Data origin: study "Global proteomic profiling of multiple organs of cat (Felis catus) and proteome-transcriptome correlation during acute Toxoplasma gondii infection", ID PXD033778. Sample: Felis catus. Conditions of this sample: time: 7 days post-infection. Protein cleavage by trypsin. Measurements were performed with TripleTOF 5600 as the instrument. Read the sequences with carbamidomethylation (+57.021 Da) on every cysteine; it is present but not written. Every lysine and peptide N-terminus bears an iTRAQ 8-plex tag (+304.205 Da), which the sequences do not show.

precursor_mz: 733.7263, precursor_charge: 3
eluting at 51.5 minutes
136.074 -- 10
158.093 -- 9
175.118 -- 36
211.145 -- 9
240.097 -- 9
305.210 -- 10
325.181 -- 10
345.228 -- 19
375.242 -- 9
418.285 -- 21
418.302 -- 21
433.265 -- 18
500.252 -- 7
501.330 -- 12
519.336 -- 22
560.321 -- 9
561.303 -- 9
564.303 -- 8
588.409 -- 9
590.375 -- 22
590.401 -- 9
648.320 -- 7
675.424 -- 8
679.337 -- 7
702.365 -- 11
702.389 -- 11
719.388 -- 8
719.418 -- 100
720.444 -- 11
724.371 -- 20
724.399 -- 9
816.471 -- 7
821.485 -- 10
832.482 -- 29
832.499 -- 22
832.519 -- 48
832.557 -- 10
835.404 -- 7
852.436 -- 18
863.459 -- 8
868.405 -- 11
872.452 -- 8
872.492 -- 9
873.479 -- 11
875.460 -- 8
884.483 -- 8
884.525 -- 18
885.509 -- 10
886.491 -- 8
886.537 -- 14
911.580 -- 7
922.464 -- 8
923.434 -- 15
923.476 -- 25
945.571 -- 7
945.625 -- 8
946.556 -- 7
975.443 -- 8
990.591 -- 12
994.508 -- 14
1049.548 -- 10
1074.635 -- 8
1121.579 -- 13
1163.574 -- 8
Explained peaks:
| m/z | ion |
|---|---|
| 136.074 | Imm-Y |
| 158.093 | y1-NH3 |
| 175.118 | y1 |
| 418.302 | b1 |
| 588.409 | b3 |
| 648.320 | y5 |
| 868.405 | y7 |
| 990.591 | b7 |
Proposed peptide: IGLSVSEVIEGYEIACR
Probability correct: 0.90
Modified residues: only the fixed ones
Calculated mass: 2198.1560 Da
Matched intensity: 13%
From protein: T-complex protein 1 subunit theta (CCT8, A0ABI7Y1X6)
Location: 121-137
Measured neutral mass: 2198.157 Da